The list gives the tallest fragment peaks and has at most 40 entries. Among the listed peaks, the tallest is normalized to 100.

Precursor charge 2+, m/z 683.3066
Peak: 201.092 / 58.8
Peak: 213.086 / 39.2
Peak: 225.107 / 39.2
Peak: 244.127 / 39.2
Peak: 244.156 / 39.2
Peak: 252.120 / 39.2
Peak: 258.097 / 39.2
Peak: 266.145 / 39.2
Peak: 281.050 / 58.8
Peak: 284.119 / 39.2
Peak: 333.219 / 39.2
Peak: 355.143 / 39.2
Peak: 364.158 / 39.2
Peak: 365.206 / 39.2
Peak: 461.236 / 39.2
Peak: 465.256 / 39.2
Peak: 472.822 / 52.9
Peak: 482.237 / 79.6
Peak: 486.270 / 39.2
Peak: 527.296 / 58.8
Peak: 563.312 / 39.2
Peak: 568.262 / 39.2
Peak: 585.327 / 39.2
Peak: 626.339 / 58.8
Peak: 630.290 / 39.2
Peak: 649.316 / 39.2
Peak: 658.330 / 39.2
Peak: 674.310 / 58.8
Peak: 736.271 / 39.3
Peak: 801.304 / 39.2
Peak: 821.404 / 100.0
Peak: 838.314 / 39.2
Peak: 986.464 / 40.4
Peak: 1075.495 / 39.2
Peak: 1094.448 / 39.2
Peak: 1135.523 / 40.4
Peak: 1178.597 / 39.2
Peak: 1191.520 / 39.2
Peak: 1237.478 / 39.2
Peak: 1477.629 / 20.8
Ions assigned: b(2)-H2O 213.09 | b(3)-H2O 284.12 | y(3) 333.22 | y(5) 527.30 | y(10)++ 568.26 | y(6) 658.33 | parent-H2O++ 674.31 | y(7) 821.40 | y(10) 1135.52
Interpretation: ETAENYMGHSVK
Posterior probability: 90%
Mods: none
Elemental formula: C57H88N16O21S
Backbone bonds with an ion: 5 of 11
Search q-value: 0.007

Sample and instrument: Sample source (organism): Oncorhynchus mykiss. Rainbow trout were bath-exposed to Yersinia ruckeri biotype 1 (CSF007-82) or biotype 2 (A7959-11), or mock-exposed to sterile broth, and the posterior intestinal mucosa was sampled to profile proteome changes. Pools of three fish form three biological replicates per group; these runs are the information-dependent acquisition runs at 3 days post exposure. Conditions of this sample: material: posterior intestinal mucosa; treatment: Yersinia ruckeri biotype 2 (A7959-11) bath exposure; time: 3 days post exposure; extract: FASP tryptic digest. The peptides result from digestion with trypsin. Instrument: TripleTOF 5600.